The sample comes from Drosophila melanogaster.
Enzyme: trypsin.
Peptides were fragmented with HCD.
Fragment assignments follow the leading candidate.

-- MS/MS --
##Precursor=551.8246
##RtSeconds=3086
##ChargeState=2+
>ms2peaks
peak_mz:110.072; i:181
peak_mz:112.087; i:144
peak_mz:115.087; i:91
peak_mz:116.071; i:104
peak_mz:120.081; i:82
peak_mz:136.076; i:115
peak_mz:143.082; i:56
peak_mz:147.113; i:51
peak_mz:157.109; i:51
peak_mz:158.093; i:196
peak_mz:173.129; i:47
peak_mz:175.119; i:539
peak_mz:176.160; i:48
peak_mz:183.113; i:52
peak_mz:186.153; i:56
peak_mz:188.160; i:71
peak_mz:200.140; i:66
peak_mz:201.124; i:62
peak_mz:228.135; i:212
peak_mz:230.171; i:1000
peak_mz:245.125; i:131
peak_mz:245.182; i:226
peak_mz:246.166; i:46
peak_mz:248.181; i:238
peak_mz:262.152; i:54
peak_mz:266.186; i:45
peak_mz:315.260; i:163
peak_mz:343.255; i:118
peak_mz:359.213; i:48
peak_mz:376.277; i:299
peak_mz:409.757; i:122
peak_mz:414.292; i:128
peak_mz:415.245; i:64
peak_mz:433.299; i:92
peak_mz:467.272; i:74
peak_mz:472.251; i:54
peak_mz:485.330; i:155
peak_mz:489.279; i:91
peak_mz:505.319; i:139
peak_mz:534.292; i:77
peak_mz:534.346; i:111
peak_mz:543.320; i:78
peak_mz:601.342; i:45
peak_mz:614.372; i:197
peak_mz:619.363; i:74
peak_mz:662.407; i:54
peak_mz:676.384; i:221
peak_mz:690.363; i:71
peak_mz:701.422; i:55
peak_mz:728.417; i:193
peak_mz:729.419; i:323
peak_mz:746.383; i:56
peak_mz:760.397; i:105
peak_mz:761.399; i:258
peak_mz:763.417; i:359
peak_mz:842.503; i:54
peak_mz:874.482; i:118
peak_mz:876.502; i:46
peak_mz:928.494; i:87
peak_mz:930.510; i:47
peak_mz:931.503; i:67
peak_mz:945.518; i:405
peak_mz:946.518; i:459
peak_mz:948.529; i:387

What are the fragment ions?
y1 +R 175.119; y2 +S 262.152; y4 +NL 489.279; y7 +AAE 760.397; b1 +[TMT6plex]-I 343.255; b2 +A 414.292; b3 +A 485.330; b4 +E 614.372; b5 +N 728.417; y1-H2O 157.109; y1-NH3 158.093; y2-NH3 245.125; y4-NH3 472.251; a1 315.260; imm. R-NH3 112.087; intact tag 230.171

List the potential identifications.
[TMT6plex]-IAAENLSR
Estimated confidence: 99%